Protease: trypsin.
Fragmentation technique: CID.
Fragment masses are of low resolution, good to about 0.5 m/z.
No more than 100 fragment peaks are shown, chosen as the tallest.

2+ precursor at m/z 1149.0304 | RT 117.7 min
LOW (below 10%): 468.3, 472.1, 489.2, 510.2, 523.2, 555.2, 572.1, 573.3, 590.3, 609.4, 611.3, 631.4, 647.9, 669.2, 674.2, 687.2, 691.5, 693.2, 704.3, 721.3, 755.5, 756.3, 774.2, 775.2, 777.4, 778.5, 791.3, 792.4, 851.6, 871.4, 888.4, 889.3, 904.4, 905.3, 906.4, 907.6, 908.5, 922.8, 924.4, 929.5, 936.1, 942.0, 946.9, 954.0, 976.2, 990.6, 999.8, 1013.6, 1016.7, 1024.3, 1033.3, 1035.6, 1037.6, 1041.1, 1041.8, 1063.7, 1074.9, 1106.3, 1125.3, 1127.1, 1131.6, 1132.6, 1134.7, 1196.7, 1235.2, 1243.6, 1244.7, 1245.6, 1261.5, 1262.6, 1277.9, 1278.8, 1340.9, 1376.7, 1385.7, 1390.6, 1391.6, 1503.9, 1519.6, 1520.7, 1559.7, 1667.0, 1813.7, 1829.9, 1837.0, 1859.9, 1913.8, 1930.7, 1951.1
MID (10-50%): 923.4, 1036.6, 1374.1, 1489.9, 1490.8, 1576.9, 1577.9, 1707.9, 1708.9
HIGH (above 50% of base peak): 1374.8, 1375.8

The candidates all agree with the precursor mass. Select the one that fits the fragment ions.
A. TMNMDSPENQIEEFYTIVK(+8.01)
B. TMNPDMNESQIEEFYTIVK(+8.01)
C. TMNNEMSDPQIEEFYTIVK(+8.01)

Best fit: C

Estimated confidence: near certain, 99%
Annotated peaks: y4 468.3 | b5-NH3 573.3 | b5 590.3 | y5 631.4 | b6-NH3 704.3 | b6 721.3 | y6 778.5 | b7-NH3 791.3 | b8-H2O 905.3 | b8-NH3 906.4 | y7 907.6 | y7 isotope 908.5 | b8 923.4 | b8 isotope 924.4 | y8 1036.6 | y8 isotope 1037.6 | y9-H2O or b10-NH3 1131.6 | b11-H2O 1243.6 | b11 1261.5 | b11 isotope 1262.6 | y11 1374.8 | y11 isotope 1375.8 | b12 1390.6 | y12 1489.9 | y12 isotope 1490.8 | b13 1519.6 | y13 1576.9 | y13 isotope 1577.9 | y14 1707.9 | y14 isotope 1708.9 | b15 1829.9 | y15 1837.0 | b16 1930.7 | y16 1951.1